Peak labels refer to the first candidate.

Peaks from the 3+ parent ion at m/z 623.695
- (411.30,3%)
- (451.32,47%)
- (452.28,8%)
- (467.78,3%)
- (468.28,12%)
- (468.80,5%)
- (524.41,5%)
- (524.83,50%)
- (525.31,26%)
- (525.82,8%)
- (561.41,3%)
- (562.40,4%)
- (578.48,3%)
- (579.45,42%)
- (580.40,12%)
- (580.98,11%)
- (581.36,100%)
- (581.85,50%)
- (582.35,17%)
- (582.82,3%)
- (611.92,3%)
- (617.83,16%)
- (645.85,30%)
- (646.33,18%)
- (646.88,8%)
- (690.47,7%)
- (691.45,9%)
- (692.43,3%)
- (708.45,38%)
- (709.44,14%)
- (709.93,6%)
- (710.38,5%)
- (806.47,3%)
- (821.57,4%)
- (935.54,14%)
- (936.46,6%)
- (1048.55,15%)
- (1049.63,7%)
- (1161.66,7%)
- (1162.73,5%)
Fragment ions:
581.36 b7++
524.83 b6++
451.32 y1
579.45 y2
708.45 y3
646.33 b8++
617.83 precursor-H2O+++
1048.55 b6
935.54 b5
709.44 y3 13C
691.45 y3-NH3
452.28 y1 13C
1161.66 b7
1049.63 b6 13C
690.47 y3-H2O
936.46 b5 13C
709.93 b9++
1162.73 b7 13C
821.57 y4
806.47 b4
411.30 y4++
467.78 y5++
692.43 y3-NH3 13C
561.41 y2-H2O
Ranked matches:
* [+304.2071]-DC[+57.0215]LLELIEQK[+304.2071]: 99%
Modified residues: a TMTpro tag on the N-terminus, carbamidomethylation on C2 and a TMTpro tag on K10 | Molecular formula: C70[13C]14H143N15[15N]4O25S | Theoretical neutral mass: 1868.0574 Da | Intensity explained: 68% | Backbone bonds with an ion: 6 of 9

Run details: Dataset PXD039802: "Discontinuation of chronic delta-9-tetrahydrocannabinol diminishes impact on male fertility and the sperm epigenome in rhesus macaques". The origin of the sample is Macaca mulatta. Seminal fluid proteins digested on S-Trap micro with trypsin, labelled with TMTpro 18-plex in two plexes with pooled references; 2D reversed-phase fractionation (20 fractions), 140-min LC, Orbitrap Fusion SPS-MS3. The sample: run type: fraction series; material: seminal fluid; mixed conditions: pre-THC, moderate THC, heavy THC and post-discontinuation samples plus pooled reference. Enzyme used for proteolysis: trypsin. These spectra were measured on Orbitrap Fusion. Fragment m/z values are accurate only to about 0.5.